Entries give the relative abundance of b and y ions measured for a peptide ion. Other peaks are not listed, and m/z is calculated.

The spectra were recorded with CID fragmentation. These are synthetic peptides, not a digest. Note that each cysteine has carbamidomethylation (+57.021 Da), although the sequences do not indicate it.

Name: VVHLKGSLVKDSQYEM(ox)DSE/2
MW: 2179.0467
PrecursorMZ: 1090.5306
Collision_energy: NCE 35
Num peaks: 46
336.203 15 b3
350.119 3 y3
449.287 22 b4
467.298 1 b9++
497.155 7 y4
577.382 13 b5
588.859 1 b11++
624.240 1 y10++
626.197 5 y5
632.375 1 b12++
634.404 5 b6
673.774 1 y11++
696.404 2 b13++
721.436 7 b7
730.316 1 y12++
773.833 1 y13++
777.936 6 b14++
789.261 12 y6
802.343 1 y14++
834.520 25 b8
842.457 32 b15++
866.391 3 y15++
915.975 14 b16++
922.933 6 y16++
933.588 66 b9
973.488 100 b17++
991.462 40 y17++
1004.351 16 y8
1017.004 34 b18++
1040.996 8 y18++
1061.683 19 b10
1119.378 4 y9
1176.710 37 b11
1247.473 32 y10
1263.742 8 b12
1346.542 19 y11
1391.801 23 b13
1459.626 6 y12
1546.658 6 y13
1554.864 22 b14
1603.679 32 y14
1683.906 12 b15
1731.774 11 y15
1830.942 1 b16
1844.858 5 y16
1981.917 1 y17

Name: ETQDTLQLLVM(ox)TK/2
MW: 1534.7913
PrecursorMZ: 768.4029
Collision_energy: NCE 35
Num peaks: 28
231.098 1 b2
248.160 8 y2
359.156 2 b3
360.720 1 y6++
395.196 67 y3
474.183 3 b4
481.291 1 y8++
494.264 100 y4
531.815 1 y9++
575.231 5 b5
589.328 3 y10++
607.348 74 y5
653.358 30 y11++
688.315 12 b6
703.882 7 y12++
720.432 49 y6
816.373 12 b7
848.491 61 y7
929.457 19 b8
961.575 32 y8
1042.542 43 b9
1062.623 17 y9
1141.610 39 b10
1177.650 18 y10
1288.645 13 b11
1305.708 3 y11
1389.693 8 b12
1406.756 1 y12

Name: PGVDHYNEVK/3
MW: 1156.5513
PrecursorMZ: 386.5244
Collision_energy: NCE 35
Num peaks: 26
147.113 11 y1
155.081 4 b2
188.116 1 y3++
245.137 1 y4++
246.181 64 y2
253.622 19 b5++
254.150 6 b3
326.669 9 y5++
335.153 7 b6++
369.177 19 b4
375.224 8 y3
392.175 12 b7++
395.198 8 y6++
452.712 6 y7++
456.696 92 b8++
489.267 20 y4
502.246 14 y8++
506.230 35 b9++
506.236 35 b5
530.757 100 y9++
652.330 21 y5
669.299 4 b6
783.342 2 b7
789.389 1 y6
904.416 1 y7
912.385 5 b8

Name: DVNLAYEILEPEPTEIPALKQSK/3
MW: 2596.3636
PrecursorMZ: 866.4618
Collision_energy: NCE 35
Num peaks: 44
302.195 1 y5++
329.146 3 b3
362.203 2 y3
386.240 5 y7++
442.230 6 b4
442.782 2 y8++
490.298 5 y4
507.303 4 y9++
513.267 7 b5
603.382 3 y5
606.353 7 y11++
674.420 9 y6
676.330 12 b6
719.401 94 y13++
771.472 8 y7
783.922 100 y14++
805.373 17 b7
840.464 70 y15++
884.556 6 y8
897.006 28 y16++
918.457 19 b8
961.528 21 y17++
1013.599 18 y9
1031.541 36 b9
1043.059 32 y18++
1078.578 45 y19++
1114.647 7 y10
1118.591 20 b20++
1135.120 10 y20++
1160.583 23 b10
1182.620 7 b21++
1192.141 7 y21++
1211.699 2 y11
1241.676 4 y22++
1257.636 3 b11
1340.742 3 y12
1386.679 2 b12
1437.795 2 y13
1483.731 1 b13
1566.837 2 y14
1584.779 3 b14
1713.822 1 b15
1826.906 1 b16
1994.996 1 b18

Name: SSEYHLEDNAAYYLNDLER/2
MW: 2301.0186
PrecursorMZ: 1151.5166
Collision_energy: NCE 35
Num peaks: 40
417.246 18 y3
467.177 1 b4
532.273 9 y4
538.220 1 b9++
604.236 29 b5
609.257 2 b11++
614.304 1 y10++
646.315 23 y5
671.325 3 y11++
717.320 45 b6
759.400 43 y6
772.320 2 b13++
793.360 1 y13++
846.363 35 b7
849.902 1 y14++
918.432 69 y15++
922.463 100 y7
943.397 6 b16++
961.390 60 b8
999.939 49 b17++
999.963 49 y16++
1064.461 13 b18++
1064.484 13 y17++
1075.433 23 b9
1085.526 75 y8
1156.563 25 y9
1217.507 49 b11
1227.600 36 y10
1341.643 86 y11
1380.570 51 b12
1456.670 59 y12
1543.634 24 b13
1585.713 84 y13
1656.718 14 b14
1698.797 58 y14
1770.761 6 b15
1835.856 9 y15
1885.787 12 b16
1998.872 3 b17
1998.919 3 y16

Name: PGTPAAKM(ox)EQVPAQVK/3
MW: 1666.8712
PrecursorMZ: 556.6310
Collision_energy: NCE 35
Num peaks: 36
223.142 1 y4++
246.181 1 y2
256.129 11 b3
271.668 2 y5++
312.179 1 b7++
321.203 1 y6++
374.240 1 y3
385.232 1 y7++
424.219 2 b5
445.277 1 y4
449.753 1 y8++
450.218 3 b9++
495.256 3 b6
514.247 3 b10++
523.271 3 y9++
542.330 35 y5
563.782 1 b11++
587.318 3 y10++
612.308 1 b12++
622.837 9 y11++
623.351 9 b7
641.398 5 y6
647.827 1 b13++
658.356 10 y12++
706.882 100 y13++
757.406 12 y14++
761.390 2 b15++
769.457 2 y7
770.387 2 b8
785.917 12 y15++
898.499 1 y8
899.429 1 b9
1027.488 1 b10
1045.535 1 y9
1126.556 1 b11
1223.609 1 b12

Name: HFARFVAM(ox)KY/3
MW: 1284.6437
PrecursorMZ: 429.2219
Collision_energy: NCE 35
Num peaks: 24
143.071 1 b2++
182.081 47 y1
285.135 28 b2
310.176 13 y2
314.162 3 y5++
330.174 5 b5++
356.172 3 b3
379.708 11 b6++
415.227 30 b7++
457.212 9 y3
465.747 3 y7++
488.745 48 b8++
501.266 46 y8++
512.273 4 b4
528.249 8 y4
552.792 89 b9++
574.800 100 y9++
627.317 8 y5
659.341 3 b5
758.410 4 b6
774.385 2 y6
829.447 6 b7
930.487 1 y7
976.482 3 b8

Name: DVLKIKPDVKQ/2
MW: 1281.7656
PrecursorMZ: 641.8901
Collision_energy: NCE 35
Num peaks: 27
215.103 4 b2
275.171 3 y2
285.186 1 b5++
328.187 4 b3
349.234 1 b6++
374.240 13 y3
414.253 1 y7++
455.274 1 b8++
456.282 5 b4
478.300 6 y8++
489.267 1 y4
504.808 1 b9++
534.842 11 y9++
568.856 100 b10++
569.366 100 b5
584.377 15 y10++
586.320 16 y5
697.461 6 b6
714.414 15 y6
794.513 5 b7
827.499 19 y7
909.540 29 b8
955.594 6 y8
1008.609 13 b9
1068.678 1 y9
1136.704 10 b10
1167.746 1 y10

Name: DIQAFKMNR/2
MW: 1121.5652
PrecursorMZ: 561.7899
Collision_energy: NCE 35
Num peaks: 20
175.119 4 y1
229.118 17 b2
274.652 1 y4++
289.162 8 y2
348.187 2 y5++
352.192 1 b6++
357.177 30 b3
383.705 6 y6++
420.202 44 y3
428.214 32 b4
447.734 72 y7++
504.276 100 y8++
548.297 47 y4
575.282 9 b5
695.366 72 y5
703.377 2 b6
766.403 89 y6
834.418 6 b7
894.461 34 y7
948.461 6 b8

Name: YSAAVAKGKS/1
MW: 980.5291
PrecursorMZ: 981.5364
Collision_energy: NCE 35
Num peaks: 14
291.166 1 y3
322.140 1 b3
393.177 3 b4
419.261 11 y4
490.298 12 y5
492.245 18 b5
563.282 18 b6
589.367 5 y6
660.404 6 y7
691.377 17 b7
731.441 7 y8
748.399 53 b8
818.473 1 y9
876.494 100 b9

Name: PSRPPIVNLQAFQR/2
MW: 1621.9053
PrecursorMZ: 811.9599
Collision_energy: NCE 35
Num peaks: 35
303.178 1 y2
341.193 21 b3
374.229 1 b7++
431.251 1 b8++
438.246 1 b4
450.246 1 y3
487.793 1 b9++
488.272 1 y8++
521.283 3 y4
535.299 1 b5
544.814 1 y9++
551.822 3 b10++
587.341 5 b11++
593.341 2 y10++
641.867 30 y11++
648.383 4 b6
649.342 4 y5
660.875 1 b12++
719.917 8 y12++
724.904 3 b13++
747.451 8 b7
762.426 5 y6
763.434 4 y13++
861.494 5 b8
876.469 7 y7
974.578 4 b9
975.537 10 y8
1088.621 2 y9
1102.637 7 b10
1173.674 8 b11
1185.674 6 y10
1282.727 100 y11
1320.742 6 b12
1448.801 9 b13
1525.860 1 y13

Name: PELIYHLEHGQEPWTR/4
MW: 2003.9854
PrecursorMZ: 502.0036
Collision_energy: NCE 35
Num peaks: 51
175.119 1 y1
227.103 5 b2
276.167 5 y2
280.153 20 y4++
337.498 1 y8+++
340.187 3 b3
377.200 8 b6++
378.198 3 b9+++
380.512 1 y9+++
397.205 1 b10+++
408.704 1 y6++
418.207 1 y10+++
433.742 2 b7++
437.214 2 y7++
439.891 34 b11+++
453.271 2 b4
462.246 8 y3
463.893 6 y11+++
482.905 100 b12+++
505.744 1 y8++
515.256 5 b13+++
518.248 4 y12+++
555.943 3 y13+++
559.299 47 y4
566.793 13 b9++
570.265 1 y9++
577.283 1 b14+++
595.304 7 b10++
610.965 4 b15+++
616.334 3 b5
626.807 12 y10++
636.651 11 y15+++
659.333 13 b11++
688.341 9 y5
695.337 5 y11++
723.854 21 b12++
753.393 1 b6
772.381 1 b13++
776.868 2 y12++
816.400 1 y6
833.410 1 y13++
865.420 1 b14++
866.477 1 b7
873.421 1 y7
889.952 1 y14++
915.944 1 b15++
995.520 1 b8
1010.480 1 y8
1132.579 1 b9
1189.600 1 b10
1252.607 1 y10